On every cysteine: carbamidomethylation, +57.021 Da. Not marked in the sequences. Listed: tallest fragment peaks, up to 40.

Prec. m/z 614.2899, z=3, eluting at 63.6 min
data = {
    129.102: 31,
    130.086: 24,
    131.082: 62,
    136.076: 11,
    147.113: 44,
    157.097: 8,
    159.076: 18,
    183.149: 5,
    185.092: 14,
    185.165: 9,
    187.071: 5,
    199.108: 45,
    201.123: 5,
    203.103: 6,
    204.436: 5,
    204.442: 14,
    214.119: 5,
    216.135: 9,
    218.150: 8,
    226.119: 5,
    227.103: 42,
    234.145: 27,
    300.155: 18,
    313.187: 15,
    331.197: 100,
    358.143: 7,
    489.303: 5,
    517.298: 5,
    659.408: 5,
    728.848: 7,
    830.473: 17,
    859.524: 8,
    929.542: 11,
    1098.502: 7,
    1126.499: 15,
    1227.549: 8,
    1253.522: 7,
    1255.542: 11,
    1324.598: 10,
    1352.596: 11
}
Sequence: SAPEMFQFRDDSVPSK
Probability correct: 0.90
Competing matches: none found
PTMs: none
Monoisotopic mass: 1839.8461 Da
Bonds covered: 6 of 15
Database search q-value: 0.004
Peptide ends: one end was not made by the enzyme
Order not fixed by the main ion series: S1-A2, P3-E4, M5-D11, S12-V13
Matched peaks: {"y1-H2O": 129.102, "y1-NH3": 130.086, "a2": 131.082, "y1": 147.113, "y3-H2O^2": 157.097, "b2": 159.076, "int PS": 185.092, "int PE-CO": 199.108, "y2-H2O": 216.135, "int PE": 227.103, "y2": 234.145, "y3-H2O": 313.187, "y3": 331.197, "int PEM": 358.143, "y5": 517.298, "y12^2": 728.848}

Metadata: The sample was digested using trypsin. The instrument in this experiment was Q Exactive.